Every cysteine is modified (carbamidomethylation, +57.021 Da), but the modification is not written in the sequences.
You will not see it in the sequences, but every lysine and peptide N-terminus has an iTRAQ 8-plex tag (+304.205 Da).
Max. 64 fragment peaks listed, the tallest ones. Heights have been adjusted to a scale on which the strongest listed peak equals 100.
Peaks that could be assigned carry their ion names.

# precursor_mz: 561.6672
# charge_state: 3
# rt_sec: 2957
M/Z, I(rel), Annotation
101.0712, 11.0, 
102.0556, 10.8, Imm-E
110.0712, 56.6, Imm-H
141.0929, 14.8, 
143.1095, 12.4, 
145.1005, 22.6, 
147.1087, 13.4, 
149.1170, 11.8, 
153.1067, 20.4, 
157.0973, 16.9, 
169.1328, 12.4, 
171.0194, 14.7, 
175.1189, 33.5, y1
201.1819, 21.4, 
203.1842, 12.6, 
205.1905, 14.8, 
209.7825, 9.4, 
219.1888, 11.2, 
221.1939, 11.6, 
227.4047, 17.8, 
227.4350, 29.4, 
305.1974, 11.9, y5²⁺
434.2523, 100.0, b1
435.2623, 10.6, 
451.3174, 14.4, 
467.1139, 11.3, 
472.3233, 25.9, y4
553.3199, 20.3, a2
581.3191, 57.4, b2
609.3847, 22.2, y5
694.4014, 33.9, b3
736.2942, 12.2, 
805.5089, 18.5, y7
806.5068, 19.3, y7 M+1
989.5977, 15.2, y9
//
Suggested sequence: EFLPSPVHALLR
Reliability: 0.99
Modified residues: only the fixed ones | Formula: C72[13C]7H127N20[15N]O19 | Theoretical neutral mass: 1681.9822 Da | Backbone bonds with an ion: 7 of 11 | Protein: Death-associated protein kinase 1 (DAPK1, A0A8C2QWW2) | Location: 1396-1407 | Taxon: Capra hircus | Observed mass: 1681.980 Da

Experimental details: Sample: Capra hircus. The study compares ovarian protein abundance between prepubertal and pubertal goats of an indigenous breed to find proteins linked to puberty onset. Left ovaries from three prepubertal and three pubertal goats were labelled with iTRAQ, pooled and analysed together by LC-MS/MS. Recorded for this sample: strain: Anhui white goat; material: ovary; itraq mix: prepubertal and pubertal ovaries. Proteins were digested with trypsin. Tandem mass spectra were obtained on Q Exactive HF.